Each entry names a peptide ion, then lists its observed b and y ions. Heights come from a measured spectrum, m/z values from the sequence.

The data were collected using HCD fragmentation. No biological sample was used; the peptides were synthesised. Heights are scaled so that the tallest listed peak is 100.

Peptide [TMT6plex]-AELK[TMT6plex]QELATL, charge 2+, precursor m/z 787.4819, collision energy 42
• pico 132.102 intens. 3 y1
• pico 233.150 intens. 9 y2
• pico 301.207 intens. 26 b1
• pico 430.250 intens. 48 b2
• pico 514.829 intens. 27 b5^2
• pico 543.334 intens. 21 b3
• pico 579.350 intens. 100 b6^2
• pico 635.892 intens. 31 b7^2
• pico 671.411 intens. 18 b8^2
• pico 721.935 intens. 3 b9^2
• pico 1028.651 intens. 2 b5
• pico 1031.630 intens. 3 y7
• pico 1144.714 intens. 1 y8
• pico 1157.693 intens. 4 b6
• pico 1273.756 intens. 1 y9

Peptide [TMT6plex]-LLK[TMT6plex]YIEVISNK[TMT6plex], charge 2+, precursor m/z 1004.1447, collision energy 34
• pico 343.254 intens. 59 b1
• pico 376.276 intens. 80 y1
• pico 456.338 intens. 27 b2
• pico 490.319 intens. 33 y2
• pico 577.351 intens. 100 y3
• pico 609.897 intens. 14 b6^2
• pico 690.435 intens. 61 y4
• pico 715.973 intens. 19 b8^2
• pico 776.479 intens. 14 y9^2
• pico 789.503 intens. 44 y5
• pico 813.596 intens. 72 b3
• pico 833.021 intens. 53 y10^2
• pico 918.546 intens. 47 y6
• pico 976.660 intens. 46 b4
• pico 1031.630 intens. 34 y7
• pico 1089.744 intens. 30 b5
• pico 1194.693 intens. 38 y8
• pico 1218.786 intens. 41 b6
• pico 1317.855 intens. 36 b7
• pico 1430.939 intens. 23 b8

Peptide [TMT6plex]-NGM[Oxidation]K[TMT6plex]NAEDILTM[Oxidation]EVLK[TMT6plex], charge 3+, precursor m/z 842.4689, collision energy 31
• pico 376.276 intens. 100 y1
• pico 489.360 intens. 69 y2
• pico 588.428 intens. 31 y3
• pico 610.329 intens. 9 b7^2
• pico 667.842 intens. 89 b8^2
• pico 717.471 intens. 28 y4
• pico 724.384 intens. 57 b9^2
• pico 780.926 intens. 66 b10^2
• pico 831.450 intens. 34 b11^2
• pico 864.506 intens. 24 y5
• pico 904.968 intens. 12 b12^2
• pico 965.554 intens. 34 y6
• pico 969.489 intens. 23 b13^2
• pico 1019.023 intens. 23 b14^2
• pico 1075.566 intens. 13 b15^2
• pico 1078.638 intens. 21 y7
• pico 1191.722 intens. 19 y8

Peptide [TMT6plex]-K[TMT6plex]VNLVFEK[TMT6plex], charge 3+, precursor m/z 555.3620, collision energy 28
• pico 294.218 intens. 17 b1^2
• pico 326.697 intens. 4 y3^2
• pico 343.752 intens. 18 b2^2
• pico 376.276 intens. 29 y1
• pico 400.773 intens. 80 b3^2
• pico 457.315 intens. 100 b4^2
• pico 505.318 intens. 32 y2
• pico 506.850 intens. 97 b5^2
• pico 580.384 intens. 22 b6^2
• pico 587.428 intens. 6 b1
• pico 644.905 intens. 21 b7^2
• pico 652.387 intens. 98 y3
• pico 686.497 intens. 3 b2
• pico 751.455 intens. 37 y4
• pico 800.539 intens. 8 b3
• pico 864.539 intens. 13 y5
• pico 913.624 intens. 11 b4
• pico 978.582 intens. 14 y6
• pico 1012.692 intens. 9 b5
• pico 1077.651 intens. 7 y7
• pico 1159.760 intens. 5 b6
• pico 1288.803 intens. 3 b7

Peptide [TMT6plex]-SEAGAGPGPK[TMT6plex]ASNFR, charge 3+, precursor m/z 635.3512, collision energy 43
• pico 175.119 intens. 100 y1
• pico 317.202 intens. 57 b1
• pico 322.187 intens. 22 y2
• pico 436.230 intens. 11 y3
• pico 446.245 intens. 86 b2
• pico 517.282 intens. 41 b3
• pico 523.262 intens. 19 y4
• pico 524.809 intens. 23 y7^2
• pico 553.319 intens. 6 y8^2
• pico 574.303 intens. 93 b4
• pico 594.299 intens. 23 y5
• pico 601.846 intens. 30 y9^2
• pico 630.357 intens. 29 y10^2
• pico 645.341 intens. 58 b5
• pico 655.877 intens. 16 b10^2
• pico 665.875 intens. 8 y11^2
• pico 691.396 intens. 6 b11^2
• pico 694.386 intens. 13 y12^2
• pico 702.362 intens. 88 b6
• pico 729.904 intens. 18 y13^2
• pico 734.912 intens. 6 b12^2
• pico 791.933 intens. 15 b13^2
• pico 794.426 intens. 9 y14^2
• pico 799.415 intens. 4 b7
• pico 856.436 intens. 20 b8
• pico 865.467 intens. 14 b14^2
• pico 951.557 intens. 4 y6
• pico 1048.610 intens. 11 y7
• pico 1105.632 intens. 9 y8
• pico 1202.684 intens. 9 y9
• pico 1259.706 intens. 8 y10
• pico 1330.743 intens. 2 y11
• pico 1387.764 intens. 3 y12

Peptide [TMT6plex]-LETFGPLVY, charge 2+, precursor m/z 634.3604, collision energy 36
• pico 182.081 intens. 4 y1
• pico 281.150 intens. 4 y2
• pico 343.254 intens. 2 b1
• pico 472.297 intens. 5 b2
• pico 573.345 intens. 13 b3
• pico 720.413 intens. 10 b4
• pico 777.434 intens. 100 b5
• pico 874.487 intens. 6 b6
• pico 987.571 intens. 26 b7

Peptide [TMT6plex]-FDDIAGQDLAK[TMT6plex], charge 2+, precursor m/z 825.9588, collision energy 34
• pico 376.276 intens. 50 y1
• pico 377.239 intens. 15 b1
• pico 447.313 intens. 24 y2
• pico 492.266 intens. 42 b2
• pico 560.397 intens. 60 y3
• pico 607.292 intens. 100 b3
• pico 675.424 intens. 13 y4
• pico 720.377 intens. 26 b4
• pico 791.414 intens. 26 b5
• pico 803.482 intens. 6 y5
• pico 848.435 intens. 9 b6
• pico 860.504 intens. 30 y6
• pico 931.541 intens. 27 y7
• pico 976.494 intens. 9 b7
• pico 1044.625 intens. 32 y8
• pico 1091.521 intens. 37 b8
• pico 1159.652 intens. 16 y9
• pico 1204.605 intens. 10 b9
• pico 1274.679 intens. 11 y10
• pico 1275.642 intens. 15 b10

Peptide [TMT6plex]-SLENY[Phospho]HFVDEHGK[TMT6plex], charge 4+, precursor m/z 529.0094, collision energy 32
• pico 285.682 intens. 38 y3^2
• pico 350.203 intens. 52 y4^2
• pico 376.276 intens. 43 y1
• pico 399.879 intens. 9 y8^3
• pico 430.286 intens. 7 b2
• pico 433.297 intens. 100 y2
• pico 518.903 intens. 15 y10^3
• pico 527.234 intens. 41 b6^2
• pico 530.785 intens. 39 y7^2
• pico 559.329 intens. 13 b3
• pico 599.314 intens. 11 y8^2
• pico 600.768 intens. 24 b7^2
• pico 673.372 intens. 18 b4
• pico 707.816 intens. 71 b9^2
• pico 772.337 intens. 27 b10^2
• pico 916.401 intens. 8 b5

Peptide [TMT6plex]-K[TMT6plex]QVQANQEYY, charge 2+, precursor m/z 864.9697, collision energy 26
• pico 182.081 intens. 2 y1
• pico 345.145 intens. 3 y2
• pico 507.329 intens. 5 b5^2
• pico 564.351 intens. 8 b6^2
• pico 587.428 intens. 3 b1
• pico 602.246 intens. 1 y4
• pico 628.380 intens. 23 b7^2
• pico 692.901 intens. 100 b8^2
• pico 715.487 intens. 3 b2
• pico 774.433 intens. 69 b9^2
• pico 814.555 intens. 5 b3
• pico 915.384 intens. 1 y7
• pico 942.614 intens. 8 b4
• pico 1013.651 intens. 6 b5
• pico 1127.694 intens. 7 b6
• pico 1255.752 intens. 3 b7
• pico 1384.795 intens. 4 b8

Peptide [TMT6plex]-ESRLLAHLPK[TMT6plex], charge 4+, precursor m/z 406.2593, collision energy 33
• pico 237.168 intens. 56 y2^2
• pico 301.677 intens. 3 b3^2
• pico 346.208 intens. 7 b7^3
• pico 358.219 intens. 2 b4^2
• pico 359.213 intens. 3 b1
• pico 376.276 intens. 33 y1
• pico 414.761 intens. 8 b5^2
• pico 450.279 intens. 59 b6^2
• pico 473.328 intens. 87 y2
• pico 518.809 intens. 100 b7^2
• pico 575.351 intens. 3 b8^2
• pico 899.551 intens. 4 b6